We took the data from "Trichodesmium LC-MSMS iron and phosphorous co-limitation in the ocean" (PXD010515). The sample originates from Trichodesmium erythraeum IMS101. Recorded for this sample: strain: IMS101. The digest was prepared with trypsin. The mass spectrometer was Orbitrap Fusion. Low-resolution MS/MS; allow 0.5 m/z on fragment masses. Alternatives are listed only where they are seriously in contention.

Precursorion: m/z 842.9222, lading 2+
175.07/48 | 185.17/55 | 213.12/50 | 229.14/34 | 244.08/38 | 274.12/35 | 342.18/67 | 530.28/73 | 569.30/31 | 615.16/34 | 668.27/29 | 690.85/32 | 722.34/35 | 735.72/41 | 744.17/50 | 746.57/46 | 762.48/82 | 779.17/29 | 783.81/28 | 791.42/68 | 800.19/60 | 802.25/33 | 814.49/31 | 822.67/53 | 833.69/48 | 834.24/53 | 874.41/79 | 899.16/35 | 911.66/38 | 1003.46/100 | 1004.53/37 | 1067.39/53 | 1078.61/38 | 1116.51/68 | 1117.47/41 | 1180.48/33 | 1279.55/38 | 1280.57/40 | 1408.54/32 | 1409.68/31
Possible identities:
#1 LVEYLEM[+15.9949]NFQQVR (very high)
Chemical formula: C75H117N19O23S; Calculated mass: 1683.8290 Da; Intensity explained: 29%; Backbone bonds with an ion: 8 of 12; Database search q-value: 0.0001; Protein: RNA-binding S4 (Tery_4198, Q10X22); Location: 141-153; Organism: Trichodesmium erythraeum; Precursor neutral mass: 1683.830 Da
Peak assignments:
175.07/48 [y1] | 185.17/55 [a2] | 213.12/50 [b2] | 229.14/34 [?] | 244.08/38 [?] | 274.12/35 [y2] | 342.18/67 [b3] | 530.28/73 [y4] | 569.30/31 [?] | 615.16/34 [?] | 668.27/29 [?] | 690.85/32 [?] | 722.34/35 [?] | 735.72/41 [?] | 744.17/50 [?] | 746.57/46 [?] | 762.48/82 [?] | 779.17/29 [?] | 783.81/28 [?] | 791.42/68 [y6] | 800.19/60 [?] | 802.25/33 [?] | 814.49/31 [?] | 822.67/53 [?] | 833.69/48 [?] | 834.24/53 [precursor-H2O++] | 874.41/79 [?] | 899.16/35 [?] | 911.66/38 [?] | 1003.46/100 [?] | 1004.53/37 [?] | 1067.39/53 [y8] | 1078.61/38 [?] | 1116.51/68 [?] | 1117.47/41 [?] | 1180.48/33 [y9] | 1279.55/38 [?] | 1280.57/40 [?] | 1408.54/32 [?] | 1409.68/31 [?]